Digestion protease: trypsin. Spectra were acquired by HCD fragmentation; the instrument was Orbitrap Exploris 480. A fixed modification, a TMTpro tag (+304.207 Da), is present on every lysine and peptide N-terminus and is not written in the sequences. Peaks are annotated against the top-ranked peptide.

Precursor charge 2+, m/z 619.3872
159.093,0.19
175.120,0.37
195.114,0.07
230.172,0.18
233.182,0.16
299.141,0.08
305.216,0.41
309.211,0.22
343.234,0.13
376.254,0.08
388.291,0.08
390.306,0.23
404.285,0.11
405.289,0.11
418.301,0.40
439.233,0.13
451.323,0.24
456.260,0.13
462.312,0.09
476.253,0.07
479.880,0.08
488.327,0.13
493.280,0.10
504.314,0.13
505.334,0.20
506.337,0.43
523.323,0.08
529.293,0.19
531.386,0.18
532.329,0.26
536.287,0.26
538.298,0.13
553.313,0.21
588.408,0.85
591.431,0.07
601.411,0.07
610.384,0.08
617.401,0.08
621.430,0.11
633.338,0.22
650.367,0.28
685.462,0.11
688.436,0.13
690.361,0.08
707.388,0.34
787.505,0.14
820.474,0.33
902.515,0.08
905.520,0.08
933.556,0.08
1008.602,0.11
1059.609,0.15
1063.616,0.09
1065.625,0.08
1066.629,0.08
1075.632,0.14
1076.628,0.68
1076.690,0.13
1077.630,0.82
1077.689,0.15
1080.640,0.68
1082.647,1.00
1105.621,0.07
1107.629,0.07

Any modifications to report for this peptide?
The answer is no.

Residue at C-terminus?
It is arginine (R).

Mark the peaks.
175.120 → y1
305.216 → intact tag
390.306 → a1
418.301 → b1
439.233 → y4-17
456.260 → y4
476.253 → int(PPPPS)
531.386 → b2
536.287 → y5-17
553.313 → y5
588.408 → b3
610.384 → parent-18(2+)
633.338 → y6-17
650.367 → y6
685.462 → b4
690.361 → y7-17
707.388 → y7
820.474 → y8

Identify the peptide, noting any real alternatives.
LLGPPPPSR
Estimated confidence: 99%

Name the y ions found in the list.
y1, y4, y5, y6, y7 and y8.

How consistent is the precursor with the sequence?
Theoretical m/z = 619.3830, thus error = +6.7 ppm.

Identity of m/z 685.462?
The peak at m/z 685.462 is assigned to b4, which represents the first 4 residues (LLGP), charge 1+.

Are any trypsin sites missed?
None present.